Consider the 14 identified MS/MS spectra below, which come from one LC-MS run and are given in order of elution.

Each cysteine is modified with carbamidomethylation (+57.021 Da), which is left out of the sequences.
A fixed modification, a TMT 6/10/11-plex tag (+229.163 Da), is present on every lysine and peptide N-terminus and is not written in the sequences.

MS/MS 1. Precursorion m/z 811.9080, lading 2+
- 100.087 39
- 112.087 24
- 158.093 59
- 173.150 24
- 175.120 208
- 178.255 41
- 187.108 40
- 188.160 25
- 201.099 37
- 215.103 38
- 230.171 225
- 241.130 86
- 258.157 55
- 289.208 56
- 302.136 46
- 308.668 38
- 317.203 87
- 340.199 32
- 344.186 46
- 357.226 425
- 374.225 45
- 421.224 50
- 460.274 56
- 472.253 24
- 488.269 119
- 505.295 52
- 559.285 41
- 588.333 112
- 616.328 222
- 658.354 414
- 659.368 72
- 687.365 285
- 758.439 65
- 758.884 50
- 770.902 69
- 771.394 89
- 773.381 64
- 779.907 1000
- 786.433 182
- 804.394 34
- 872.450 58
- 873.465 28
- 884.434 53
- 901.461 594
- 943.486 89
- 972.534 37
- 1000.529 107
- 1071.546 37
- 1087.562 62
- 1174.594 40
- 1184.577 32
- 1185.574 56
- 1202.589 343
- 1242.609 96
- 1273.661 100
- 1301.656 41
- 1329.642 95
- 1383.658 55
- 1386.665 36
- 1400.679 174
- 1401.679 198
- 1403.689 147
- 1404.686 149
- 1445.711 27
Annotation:
ion	m/z
immonium R-NH3	112.087
y1-NH3	158.093
y1	175.120
tag ion	230.171
y2-CH4SO	258.157
a1	289.208
internal DVS	302.136
b1	317.203
y3-CH4SO	357.226
b2	374.225
y3	421.224
a3	460.274
y4-CH4SO	472.253
b3	488.269
y5-CH4SO	559.285
a4	588.333
b4	616.328
y6-CH4SO	658.354
a5	659.368
b5	687.365
a6	758.439
y7-CH4SO	773.381
precursor-CH4SO++	779.907
b6	786.433
y8-CH4SO	872.450
a7	873.465
b7-NH3	884.434
b7	901.461
y9-CH4SO	943.486
a8	972.534
b8	1000.529
y10-CH4SO	1071.546
b9	1087.562
a10	1174.594
b10-H2O	1184.577
b10	1202.589
y12-CH4SO	1242.609
a11	1273.661
b11	1301.656
First choice: SGNQAVDVSDVM[Oxidation]R
ID confidence: secure, 99%

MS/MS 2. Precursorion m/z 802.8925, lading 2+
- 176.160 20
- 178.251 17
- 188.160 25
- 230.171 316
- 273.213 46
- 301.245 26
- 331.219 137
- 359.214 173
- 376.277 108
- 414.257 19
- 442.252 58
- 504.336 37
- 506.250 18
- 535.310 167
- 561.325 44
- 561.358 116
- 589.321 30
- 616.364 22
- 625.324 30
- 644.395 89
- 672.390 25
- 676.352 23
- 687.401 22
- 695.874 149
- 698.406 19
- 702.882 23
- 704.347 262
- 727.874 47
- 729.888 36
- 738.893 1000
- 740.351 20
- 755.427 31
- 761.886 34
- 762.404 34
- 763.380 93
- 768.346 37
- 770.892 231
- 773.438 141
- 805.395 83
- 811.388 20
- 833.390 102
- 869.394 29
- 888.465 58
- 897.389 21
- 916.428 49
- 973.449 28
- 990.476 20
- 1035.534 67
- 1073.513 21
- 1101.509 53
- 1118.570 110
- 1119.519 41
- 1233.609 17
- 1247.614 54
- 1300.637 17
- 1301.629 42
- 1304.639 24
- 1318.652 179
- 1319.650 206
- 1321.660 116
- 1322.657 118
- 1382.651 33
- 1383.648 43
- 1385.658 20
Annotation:
ion	m/z
tag ion	230.171
a1	331.219
b1	359.214
y1	376.277
b2-CH4SO	442.252
y2	504.336
b2	506.250
y3	561.358
b3-CH4SO	589.321
a3	625.324
y4-CH4SO	644.395
b4-CH4SO	704.347
a4	740.351
b4	768.346
precursor-CH4SO++	770.892
y5-CH4SO	773.438
b5-CH4SO	833.390
a5	869.394
y6-CH4SO	888.465
b5	897.389
y7-CH4SO	1035.534
First choice: EM[Oxidation]FDEM[Oxidation]GQK
ID confidence: probable, 90%

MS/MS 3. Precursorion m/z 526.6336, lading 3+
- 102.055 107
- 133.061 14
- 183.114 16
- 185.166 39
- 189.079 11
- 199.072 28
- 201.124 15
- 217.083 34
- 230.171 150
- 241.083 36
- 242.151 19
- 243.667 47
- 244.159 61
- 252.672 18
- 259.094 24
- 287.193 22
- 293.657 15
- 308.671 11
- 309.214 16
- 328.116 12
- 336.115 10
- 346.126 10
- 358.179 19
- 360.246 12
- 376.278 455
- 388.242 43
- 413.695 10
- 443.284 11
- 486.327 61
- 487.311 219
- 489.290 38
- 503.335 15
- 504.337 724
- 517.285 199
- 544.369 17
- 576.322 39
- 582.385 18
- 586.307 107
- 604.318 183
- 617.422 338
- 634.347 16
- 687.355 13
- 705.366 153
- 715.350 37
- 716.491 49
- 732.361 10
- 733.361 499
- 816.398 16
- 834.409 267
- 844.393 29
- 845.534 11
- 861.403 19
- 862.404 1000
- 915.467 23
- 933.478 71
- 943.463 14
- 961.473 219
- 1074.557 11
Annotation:
ion	m/z
immonium E	102.055
internal ES-H2O	199.072
internal ES	217.083
tag ion	230.171
internal EE-H2O	241.083
internal IQ	242.151
y2-NH3++	244.159
y2++	252.672
internal EE	259.094
b1	287.193
y3++	309.214
internal ESE-H2O	328.116
internal ESE	346.126
a2	360.246
y1	376.278
b2	388.242
y2-H2O	486.327
y2-NH3	487.311
a3	489.290
y2	504.337
b3	517.285
a4	576.322
b4-H2O	586.307
b4	604.318
y3	617.422
a5	705.366
b5-H2O	715.350
y4	716.491
b5	733.361
a6	834.409
b6-H2O	844.393
y5	845.534
b6	862.404
a7	933.478
b7-H2O	943.463
b7	961.473
b8	1074.557
First choice: GTESEEVIQK
ID confidence: secure, 99%

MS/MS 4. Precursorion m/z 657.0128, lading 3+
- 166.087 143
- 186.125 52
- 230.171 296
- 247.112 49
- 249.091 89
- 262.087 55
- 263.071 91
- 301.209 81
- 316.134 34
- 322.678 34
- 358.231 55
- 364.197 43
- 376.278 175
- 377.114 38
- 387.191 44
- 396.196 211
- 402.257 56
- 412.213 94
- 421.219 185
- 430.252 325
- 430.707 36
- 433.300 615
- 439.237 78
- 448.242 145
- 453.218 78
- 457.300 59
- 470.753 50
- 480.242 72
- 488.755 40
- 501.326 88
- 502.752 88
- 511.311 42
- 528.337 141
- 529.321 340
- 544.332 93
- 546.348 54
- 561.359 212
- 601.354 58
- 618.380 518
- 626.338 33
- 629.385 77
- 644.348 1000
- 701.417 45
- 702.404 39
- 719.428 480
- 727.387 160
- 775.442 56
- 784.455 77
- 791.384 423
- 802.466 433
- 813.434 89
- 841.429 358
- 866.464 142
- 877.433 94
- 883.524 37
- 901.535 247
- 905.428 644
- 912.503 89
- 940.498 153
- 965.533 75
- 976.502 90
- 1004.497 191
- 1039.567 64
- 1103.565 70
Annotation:
ion	m/z
tag ion	230.171
internal VM[Oxidation]	247.112
internal M[Oxidation]T	249.091
internal M[Oxidation]N	262.087
internal DM[Oxidation]	263.071
b1	301.209
y1	376.278
internal DM[Oxidation]N	377.114
a2	402.257
b2	430.252
y2	433.300
a3	501.326
b3-H2O	511.311
b3	529.321
y3-NH3	544.332
y3	561.359
y4-NH3	601.354
y4	618.380
b4-H2O	626.338
b4	644.348
y5-H2O	701.417
y5-NH3	702.404
y5	719.428
b5-CH4SO	727.387
b5	791.384
y6-CH4SO	802.466
b6-CH4SO	841.429
y6	866.464
a6	877.433
y7-CH4SO	901.535
b6	905.428
b7-CH4SO	940.498
y7	965.533
a7	976.502
b7	1004.497
b8-CH4SO	1039.567
b8	1103.565
First choice: AEVDM[Oxidation]NVVM[Oxidation]TGQGK
ID confidence: secure, 99%

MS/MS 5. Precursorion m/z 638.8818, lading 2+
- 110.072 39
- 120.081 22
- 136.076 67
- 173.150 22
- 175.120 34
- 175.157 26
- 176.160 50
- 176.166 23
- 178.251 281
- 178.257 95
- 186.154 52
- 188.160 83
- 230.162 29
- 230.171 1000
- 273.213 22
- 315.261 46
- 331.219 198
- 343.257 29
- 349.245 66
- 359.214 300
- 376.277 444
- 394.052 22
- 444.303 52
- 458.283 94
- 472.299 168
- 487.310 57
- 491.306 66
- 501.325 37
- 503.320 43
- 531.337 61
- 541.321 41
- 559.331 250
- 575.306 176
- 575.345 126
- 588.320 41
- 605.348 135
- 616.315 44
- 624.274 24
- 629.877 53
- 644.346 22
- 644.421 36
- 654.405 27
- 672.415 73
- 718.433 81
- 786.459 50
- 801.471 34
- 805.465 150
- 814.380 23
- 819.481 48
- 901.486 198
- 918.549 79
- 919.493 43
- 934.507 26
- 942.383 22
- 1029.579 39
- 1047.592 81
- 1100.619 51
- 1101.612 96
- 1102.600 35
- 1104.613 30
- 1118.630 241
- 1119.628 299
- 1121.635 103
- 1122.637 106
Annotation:
ion	m/z
tag ion	230.171
a1	331.219
b1	359.214
y1	376.277
a2	444.303
b2	472.299
y2	491.306
a3	531.337
b3-H2O	541.321
b3	559.331
y3-NH3	588.320
y3	605.348
precursor-H2O++	629.877
a4	644.421
b4-H2O	654.405
b4	672.415
y4	718.433
b5	786.459
y5	805.465
b6	901.486
y6	918.549
First choice: ELSINDK
ID confidence: secure, 99%

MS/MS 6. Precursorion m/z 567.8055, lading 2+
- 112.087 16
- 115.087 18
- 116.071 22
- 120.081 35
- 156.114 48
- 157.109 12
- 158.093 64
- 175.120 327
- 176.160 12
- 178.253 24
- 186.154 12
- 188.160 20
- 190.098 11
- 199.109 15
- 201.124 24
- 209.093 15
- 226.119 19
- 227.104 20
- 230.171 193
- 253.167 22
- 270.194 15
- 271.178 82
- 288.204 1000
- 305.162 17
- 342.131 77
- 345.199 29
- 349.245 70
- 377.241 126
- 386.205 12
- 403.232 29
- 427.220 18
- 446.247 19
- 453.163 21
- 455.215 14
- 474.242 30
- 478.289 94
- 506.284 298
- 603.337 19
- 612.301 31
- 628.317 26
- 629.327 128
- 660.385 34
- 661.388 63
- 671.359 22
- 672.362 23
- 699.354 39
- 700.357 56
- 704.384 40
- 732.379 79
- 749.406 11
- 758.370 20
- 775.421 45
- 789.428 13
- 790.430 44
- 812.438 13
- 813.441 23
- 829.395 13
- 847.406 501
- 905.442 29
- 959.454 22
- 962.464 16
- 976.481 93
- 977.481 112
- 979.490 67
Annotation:
ion	m/z
immonium R-NH3	112.087
immonium F	120.081
y1-H2O	157.109
y1-NH3	158.093
y1	175.120
internal EP-CO	199.109
internal EP-H2O	209.093
internal EP	227.104
tag ion	230.171
y2-H2O	270.194
y2-NH3	271.178
y2	288.204
internal PED	342.131
a1	349.245
b1	377.241
y3-NH3	386.205
y3	403.232
internal PEDI	455.215
a2	478.289
b2	506.284
b3	603.337
y5-NH3	612.301
y5	629.327
a4	704.384
b4	732.379
y6	758.370
b5-H2O	829.395
b5	847.406
First choice: FEPEDIR
ID confidence: secure, 99%
Likely co-fragmented peptide: DEPGAIFR (2+), giving b2 474.242, b4 628.317, y6 660.385, b5 699.354, y7 789.428, b6 812.438

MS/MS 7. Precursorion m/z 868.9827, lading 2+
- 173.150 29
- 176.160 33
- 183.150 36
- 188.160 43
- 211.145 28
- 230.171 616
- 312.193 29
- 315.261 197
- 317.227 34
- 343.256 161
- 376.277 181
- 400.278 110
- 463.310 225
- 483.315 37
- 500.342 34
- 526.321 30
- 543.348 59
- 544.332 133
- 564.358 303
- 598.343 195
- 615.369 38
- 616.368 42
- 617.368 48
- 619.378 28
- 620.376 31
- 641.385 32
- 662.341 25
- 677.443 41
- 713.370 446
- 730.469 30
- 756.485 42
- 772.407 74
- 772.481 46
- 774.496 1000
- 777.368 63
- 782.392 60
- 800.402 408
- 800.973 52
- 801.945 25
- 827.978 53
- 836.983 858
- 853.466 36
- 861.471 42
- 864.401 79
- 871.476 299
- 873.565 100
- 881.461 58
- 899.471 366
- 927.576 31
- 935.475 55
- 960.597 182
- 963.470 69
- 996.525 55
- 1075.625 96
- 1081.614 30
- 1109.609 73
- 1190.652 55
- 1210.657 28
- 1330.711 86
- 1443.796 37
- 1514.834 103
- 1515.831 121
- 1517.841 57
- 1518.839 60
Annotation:
ion	m/z
tag ion	230.171
internal PIT	312.193
a1	315.261
b1	343.256
y1	376.277
b2	400.278
y2	463.310
b3-CH4SO	483.315
y3	564.358
b4-CH4SO	598.343
b4	662.341
y4	677.443
b5-CH4SO	713.370
y5-H2O	756.485
y5	774.496
b5	777.368
b6-CH4SO	800.402
precursor-CH4SO++	836.983
b6	864.401
y6	873.565
b7-CH4SO	899.471
a7	935.475
y7	960.597
b7	963.470
b8-CH4SO	996.525
y8	1075.625
b9-CH4SO	1109.609
y9	1190.652
b10-CH4SO	1210.657
y11-CH4SO	1330.711
First choice: LGM[Oxidation]DDSVPITSK
ID confidence: secure, 99%

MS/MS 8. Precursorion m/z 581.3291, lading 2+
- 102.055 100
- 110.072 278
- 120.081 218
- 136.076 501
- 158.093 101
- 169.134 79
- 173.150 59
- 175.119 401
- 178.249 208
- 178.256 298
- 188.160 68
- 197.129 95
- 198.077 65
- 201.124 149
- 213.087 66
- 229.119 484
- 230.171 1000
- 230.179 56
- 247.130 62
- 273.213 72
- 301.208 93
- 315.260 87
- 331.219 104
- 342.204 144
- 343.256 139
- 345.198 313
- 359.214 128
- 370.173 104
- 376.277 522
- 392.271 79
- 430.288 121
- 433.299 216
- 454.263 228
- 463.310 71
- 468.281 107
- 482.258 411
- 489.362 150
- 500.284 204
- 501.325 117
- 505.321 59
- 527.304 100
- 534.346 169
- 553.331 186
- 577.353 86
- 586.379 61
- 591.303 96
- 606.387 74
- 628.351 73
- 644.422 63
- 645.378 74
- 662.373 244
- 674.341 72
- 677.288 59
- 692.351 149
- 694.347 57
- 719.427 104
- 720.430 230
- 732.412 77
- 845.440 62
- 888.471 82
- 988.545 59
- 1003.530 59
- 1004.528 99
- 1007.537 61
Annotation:
ion	m/z
immonium F	120.081
y1-NH3	158.093
y1	175.119
tag ion	230.171
a1	315.260
b1	343.256
y3-NH3	370.173
y4	500.284
b4	662.373
First choice: IGFDLPDR
ID confidence: probable, 90%

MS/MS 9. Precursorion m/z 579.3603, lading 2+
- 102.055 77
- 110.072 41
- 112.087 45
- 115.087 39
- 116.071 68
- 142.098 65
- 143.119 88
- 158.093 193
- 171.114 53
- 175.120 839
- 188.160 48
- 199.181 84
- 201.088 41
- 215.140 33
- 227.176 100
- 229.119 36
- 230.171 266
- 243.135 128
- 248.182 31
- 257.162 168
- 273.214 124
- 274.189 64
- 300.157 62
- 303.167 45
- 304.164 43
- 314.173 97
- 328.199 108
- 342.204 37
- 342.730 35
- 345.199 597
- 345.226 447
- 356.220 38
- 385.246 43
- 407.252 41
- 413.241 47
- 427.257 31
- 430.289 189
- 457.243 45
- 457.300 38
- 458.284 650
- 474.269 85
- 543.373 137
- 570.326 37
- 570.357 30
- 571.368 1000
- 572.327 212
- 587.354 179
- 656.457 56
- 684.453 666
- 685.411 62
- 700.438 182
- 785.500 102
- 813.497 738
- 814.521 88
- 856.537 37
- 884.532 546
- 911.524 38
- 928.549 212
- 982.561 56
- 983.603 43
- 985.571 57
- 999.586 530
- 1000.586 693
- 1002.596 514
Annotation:
ion	m/z
immonium E	102.055
immonium R-NH3	112.087
internal AV-CO	143.119
y1-NH3	158.093
internal AV	171.114
y1	175.120
internal LI-CO	199.181
internal EA	201.088
internal LE-CO	215.140
internal LI	227.176
tag ion	230.171
internal LE	243.135
y2-NH3	257.162
y2	274.189
internal EAV	300.157
internal LEA	314.173
y3-NH3	328.199
b1	345.199
y3	345.226
internal ILE	356.220
internal LEAV	413.241
internal ILEA	427.257
a2	430.289
y4-NH3	457.243
b2	458.284
y4	474.269
a3	543.373
y5-NH3	570.326
precursor-H2O++	570.357
b3	571.368
y5	587.354
a4	656.457
b4	684.453
y6	700.438
a5	785.500
b5	813.497
a6	856.537
b6	884.532
b7	983.603
First choice: DLILEAVR
ID confidence: secure, 99%

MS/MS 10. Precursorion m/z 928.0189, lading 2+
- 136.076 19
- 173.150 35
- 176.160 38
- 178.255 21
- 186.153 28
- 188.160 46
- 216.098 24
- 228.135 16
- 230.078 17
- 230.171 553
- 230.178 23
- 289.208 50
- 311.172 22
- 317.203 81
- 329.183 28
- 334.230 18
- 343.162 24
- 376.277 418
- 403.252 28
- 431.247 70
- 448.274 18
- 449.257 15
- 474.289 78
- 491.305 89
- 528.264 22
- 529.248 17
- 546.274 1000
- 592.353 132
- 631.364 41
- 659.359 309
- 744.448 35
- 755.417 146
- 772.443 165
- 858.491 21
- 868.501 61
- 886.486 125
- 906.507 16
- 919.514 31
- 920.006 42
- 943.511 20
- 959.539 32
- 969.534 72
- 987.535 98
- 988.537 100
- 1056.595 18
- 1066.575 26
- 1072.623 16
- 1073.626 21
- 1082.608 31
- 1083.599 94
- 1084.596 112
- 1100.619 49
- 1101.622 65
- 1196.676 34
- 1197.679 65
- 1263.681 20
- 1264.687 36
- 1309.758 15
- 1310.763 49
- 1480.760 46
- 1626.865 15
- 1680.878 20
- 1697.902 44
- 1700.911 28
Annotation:
ion	m/z
immonium Y	136.076
internal NT	216.098
internal IN	228.135
internal ND	230.078
tag ion	230.171
a1	289.208
internal INT-H2O	311.172
b1	317.203
internal INT	329.183
internal NDI	343.162
y1	376.277
a2	403.252
b2	431.247
y2	491.305
b3-H2O	528.264
b3-NH3	529.248
b3	546.274
y3	592.353
a4	631.364
b4	659.359
a5	744.448
y4	755.417
b5	772.443
a6	858.491
y5	868.501
b6	886.486
a7	959.539
b7	987.535
b7 M+1	988.537
y7-NH3	1066.575
a8	1072.623
b8-H2O	1082.608
y7	1083.599
y7 M+1	1084.596
b8	1100.619
b8 M+1	1101.622
y8	1196.676
b9	1263.681
y9	1309.758
First choice: SNDIINTLYTDK
ID confidence: secure, 99%

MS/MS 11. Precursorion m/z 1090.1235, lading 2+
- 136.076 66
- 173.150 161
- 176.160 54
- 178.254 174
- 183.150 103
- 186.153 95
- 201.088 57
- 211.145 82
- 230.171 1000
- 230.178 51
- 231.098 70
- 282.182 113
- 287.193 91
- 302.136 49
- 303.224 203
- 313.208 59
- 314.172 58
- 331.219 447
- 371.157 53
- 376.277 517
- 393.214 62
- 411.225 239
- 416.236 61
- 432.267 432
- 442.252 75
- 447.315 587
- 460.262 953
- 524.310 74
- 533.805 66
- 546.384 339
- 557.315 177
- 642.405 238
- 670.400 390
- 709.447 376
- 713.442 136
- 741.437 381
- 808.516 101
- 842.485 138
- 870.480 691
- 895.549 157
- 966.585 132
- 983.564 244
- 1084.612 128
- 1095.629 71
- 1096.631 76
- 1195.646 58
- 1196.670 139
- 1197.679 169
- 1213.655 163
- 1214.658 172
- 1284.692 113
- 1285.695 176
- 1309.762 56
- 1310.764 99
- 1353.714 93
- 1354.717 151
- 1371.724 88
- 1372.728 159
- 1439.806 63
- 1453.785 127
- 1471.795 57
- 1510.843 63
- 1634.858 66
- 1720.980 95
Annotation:
ion	m/z
immonium Y	136.076
internal PL-CO	183.150
internal AE	201.088
internal PL	211.145
tag ion	230.171
internal TE	231.098
internal PLA	282.182
internal TEA	302.136
a1	303.224
internal LAE	314.172
b1	331.219
y1	376.277
internal EPLA	411.225
a2	432.267
b2-H2O	442.252
y2	447.315
b2	460.262
internal PLAEI	524.310
y3	546.384
b3	557.315
a4	642.405
b4	670.400
y4	709.447
a5	713.442
b5	741.437
y5	808.516
a6	842.485
b6	870.480
y6	895.549
y7	966.585
b7	983.564
b8	1084.612
y8	1095.629
y8 M+1	1096.631
b9-H2O	1195.646
y9	1196.670
y9 M+1	1197.679
b9	1213.655
b9 M+1	1214.658
b10	1284.692
b10 M+1	1285.695
y10	1309.762
b11-H2O	1353.714
b11-H2O M+1	1354.717
b11	1371.724
First choice: TEPLAEITEASVYVAK
ID confidence: secure, 99%

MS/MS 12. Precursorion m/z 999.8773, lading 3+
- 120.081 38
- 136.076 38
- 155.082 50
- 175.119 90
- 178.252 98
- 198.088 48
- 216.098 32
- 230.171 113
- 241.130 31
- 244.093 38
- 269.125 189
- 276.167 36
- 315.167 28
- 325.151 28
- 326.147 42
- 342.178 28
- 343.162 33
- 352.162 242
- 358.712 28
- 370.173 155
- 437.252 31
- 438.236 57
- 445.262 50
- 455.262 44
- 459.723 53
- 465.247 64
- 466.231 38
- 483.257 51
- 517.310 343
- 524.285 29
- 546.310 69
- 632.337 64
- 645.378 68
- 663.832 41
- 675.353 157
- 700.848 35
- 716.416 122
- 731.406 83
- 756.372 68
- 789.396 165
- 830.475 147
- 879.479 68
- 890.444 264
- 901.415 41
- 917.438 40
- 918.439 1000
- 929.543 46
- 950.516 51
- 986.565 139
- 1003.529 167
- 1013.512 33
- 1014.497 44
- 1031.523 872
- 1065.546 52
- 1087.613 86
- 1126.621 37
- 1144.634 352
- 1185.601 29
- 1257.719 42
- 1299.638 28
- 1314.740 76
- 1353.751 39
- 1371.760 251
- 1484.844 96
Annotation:
ion	m/z
internal PG	155.082
y1	175.119
internal NT-H2O	198.088
internal NT	216.098
tag ion	230.171
internal EN	244.093
internal PGN	269.125
y2	276.167
internal GTGV	315.167
internal VDQ	343.162
internal PGNT	370.173
b2	445.262
internal PGNTL	483.257
y4	517.310
b3	546.310
y5	632.337
b4	675.353
y6	731.406
b5	789.396
y7	830.475
a6	890.444
b6-NH3	901.415
b6	918.439
y8	929.543
y9	986.565
a7	1003.529
b7-H2O	1013.512
b7-NH3	1014.497
b7	1031.523
y10	1087.613
y11-H2O	1126.621
y11	1144.634
b9	1185.601
y12	1257.719
b10	1299.638
y13	1314.740
y14-H2O	1353.751
y14	1371.760
y15	1484.844
First choice: TNTENEIPGNTLIGGIGTGVVVDQITR
ID confidence: secure, 99%

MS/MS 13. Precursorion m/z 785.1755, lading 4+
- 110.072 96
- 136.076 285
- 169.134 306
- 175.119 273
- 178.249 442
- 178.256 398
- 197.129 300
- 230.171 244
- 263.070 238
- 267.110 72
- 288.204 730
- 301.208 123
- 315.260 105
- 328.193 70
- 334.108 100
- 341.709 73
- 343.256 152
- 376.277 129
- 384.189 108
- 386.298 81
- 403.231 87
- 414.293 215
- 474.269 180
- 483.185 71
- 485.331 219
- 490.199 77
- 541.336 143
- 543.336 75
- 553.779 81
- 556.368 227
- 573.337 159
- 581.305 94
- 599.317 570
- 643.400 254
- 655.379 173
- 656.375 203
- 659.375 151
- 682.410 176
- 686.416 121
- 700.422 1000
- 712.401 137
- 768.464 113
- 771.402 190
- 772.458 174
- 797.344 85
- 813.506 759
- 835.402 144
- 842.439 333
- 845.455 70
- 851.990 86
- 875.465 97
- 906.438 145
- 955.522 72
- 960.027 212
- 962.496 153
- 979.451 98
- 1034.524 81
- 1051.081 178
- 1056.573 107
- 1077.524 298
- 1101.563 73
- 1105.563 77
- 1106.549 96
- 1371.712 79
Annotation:
ion	m/z
immonium H	110.072
internal PV-CO	169.134
y1	175.119
internal PV	197.129
tag ion	230.171
internal DM[Oxidation]	263.070
internal HE	267.110
y2	288.204
b1	301.208
internal ADM[Oxidation]	334.108
a2	386.298
y3	403.231
b2	414.293
y4	474.269
internal HETD	483.185
b3	485.331
b4	556.368
y5	573.337
b5	643.400
y6-CH4SO	656.375
b6-H2O	682.410
b6	700.422
y7-CH4SO	771.402
b7	813.506
y7	835.402
y8-CH4SO	842.439
b16++	851.990
y8	906.438
y9-CH4SO	955.522
b18++	960.027
b20-H2O++	1051.081
y10-CH4SO	1056.573
y21-H2O++	1105.563
y13-CH4SO	1371.712
First choice: AIAASGIPVISAVGHETDVTIADM[Oxidation]VADLR
ID confidence: secure, 99%

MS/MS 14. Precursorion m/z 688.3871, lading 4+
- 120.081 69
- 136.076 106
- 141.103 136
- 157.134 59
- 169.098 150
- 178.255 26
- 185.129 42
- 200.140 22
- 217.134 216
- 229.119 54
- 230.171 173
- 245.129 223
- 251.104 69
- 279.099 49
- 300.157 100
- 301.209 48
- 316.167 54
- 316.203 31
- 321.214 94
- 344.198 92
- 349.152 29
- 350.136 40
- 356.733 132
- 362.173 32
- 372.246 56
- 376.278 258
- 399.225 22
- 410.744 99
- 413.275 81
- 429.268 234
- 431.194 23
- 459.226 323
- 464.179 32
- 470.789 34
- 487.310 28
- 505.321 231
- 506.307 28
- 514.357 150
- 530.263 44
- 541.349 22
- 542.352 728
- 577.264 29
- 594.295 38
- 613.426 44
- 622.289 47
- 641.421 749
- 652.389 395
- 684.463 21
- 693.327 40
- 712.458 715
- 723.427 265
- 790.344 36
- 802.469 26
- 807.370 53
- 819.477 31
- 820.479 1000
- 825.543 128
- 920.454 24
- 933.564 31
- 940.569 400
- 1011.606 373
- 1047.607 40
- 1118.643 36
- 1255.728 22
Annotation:
ion	m/z
immonium F	120.081
immonium Y	136.076
internal AP-CO	141.103
internal AI-CO	157.134
internal AP	169.098
internal AI	185.129
internal PF-CO	217.134
internal ID	229.119
tag ion	230.171
internal PF	245.129
internal DY-CO	251.104
internal DY	279.099
internal AID	300.157
b1	301.209
internal APF	316.167
internal PFV	344.198
internal YAN	349.152
internal DYA	350.136
internal FVD	362.173
b2	372.246
y1	376.278
internal VAID	399.225
y5++	410.744
b3	429.268
internal DAPF	431.194
internal PFVD	459.226
internal DYAN	464.179
y2-H2O	487.310
y2	505.321
a4	514.357
b4	542.352
a5	613.426
internal PFVDY	622.289
b5	641.421
y3	652.389
a6	684.463
internal PFVDYA	693.327
b6	712.458
y4	723.427
y5-H2O	802.469
y5	820.479
b7	825.543
y6	933.564
b8	940.569
b9	1011.606
y7	1047.607
y8	1118.643
b11	1255.728
First choice: AAGIVAIDAPFVDYANIPAFEK
ID confidence: secure, 99%

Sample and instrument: The biological source of the sample is Desulfitobacterium hafniense DCB-2. Sample details: strain: DCB-2; material: cells; extract: OFF-Gel peptide fraction; fraction: 01. Enzyme used for proteolysis: trypsin. Setup: Orbitrap Fusion Lumos, HCD.